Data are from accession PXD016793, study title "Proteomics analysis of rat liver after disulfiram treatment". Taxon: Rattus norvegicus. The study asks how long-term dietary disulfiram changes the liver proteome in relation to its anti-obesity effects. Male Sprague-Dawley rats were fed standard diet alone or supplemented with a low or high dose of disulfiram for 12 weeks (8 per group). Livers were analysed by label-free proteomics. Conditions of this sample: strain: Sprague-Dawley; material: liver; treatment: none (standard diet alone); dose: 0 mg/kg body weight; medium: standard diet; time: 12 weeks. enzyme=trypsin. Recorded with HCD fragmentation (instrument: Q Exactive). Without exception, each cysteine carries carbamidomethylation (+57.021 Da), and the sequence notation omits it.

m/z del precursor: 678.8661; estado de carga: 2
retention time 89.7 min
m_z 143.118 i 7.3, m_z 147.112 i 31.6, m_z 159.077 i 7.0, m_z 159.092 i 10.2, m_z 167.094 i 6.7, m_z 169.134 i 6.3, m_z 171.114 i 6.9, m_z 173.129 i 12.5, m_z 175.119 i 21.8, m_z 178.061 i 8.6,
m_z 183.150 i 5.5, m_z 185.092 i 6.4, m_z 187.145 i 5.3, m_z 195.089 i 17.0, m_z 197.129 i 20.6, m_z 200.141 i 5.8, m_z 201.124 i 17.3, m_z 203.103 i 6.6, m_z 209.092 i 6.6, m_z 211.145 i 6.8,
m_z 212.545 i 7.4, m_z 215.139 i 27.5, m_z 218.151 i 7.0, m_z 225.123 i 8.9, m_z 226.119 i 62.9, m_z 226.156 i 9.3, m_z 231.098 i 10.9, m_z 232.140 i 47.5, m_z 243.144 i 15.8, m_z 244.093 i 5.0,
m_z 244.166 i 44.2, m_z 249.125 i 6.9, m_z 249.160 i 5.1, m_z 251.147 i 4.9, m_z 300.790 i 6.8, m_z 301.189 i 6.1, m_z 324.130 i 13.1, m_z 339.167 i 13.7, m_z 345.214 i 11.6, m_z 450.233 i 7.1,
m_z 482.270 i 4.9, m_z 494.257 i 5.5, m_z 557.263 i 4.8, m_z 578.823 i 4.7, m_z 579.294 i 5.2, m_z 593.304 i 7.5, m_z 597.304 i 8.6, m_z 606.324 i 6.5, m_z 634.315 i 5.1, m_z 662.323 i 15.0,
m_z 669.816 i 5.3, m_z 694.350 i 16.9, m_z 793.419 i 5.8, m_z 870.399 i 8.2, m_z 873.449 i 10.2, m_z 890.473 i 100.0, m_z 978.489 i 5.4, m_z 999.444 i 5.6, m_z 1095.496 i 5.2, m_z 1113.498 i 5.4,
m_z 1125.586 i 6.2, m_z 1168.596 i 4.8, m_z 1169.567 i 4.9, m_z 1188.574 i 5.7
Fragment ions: 890.473 y8, 232.140 y2, 175.119 y1, 197.129 a2, 694.350 y6, 339.167 b3, 873.449 y8-NH3, 225.123 b2, 593.304 y5, 450.233 b4-NH3, 1125.586 b10, 793.419 y7
Proposed peptide: [-17.0265]-QLNKPVTFVDGR (confidence 99%)
PTMs: cyclisation to pyroglutamate on the N-terminus
Formula: C61H97N17O18
Error: -1.5 ppm
Intensity explained: 33%
Cleavages seen: 8 of 11
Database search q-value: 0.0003
From protein: Cytochrome P450 4B1 (Cyp4b1, P15129)
Location: 386-397
Residues whose order the peaks leave open: Q1-L2, F8-D10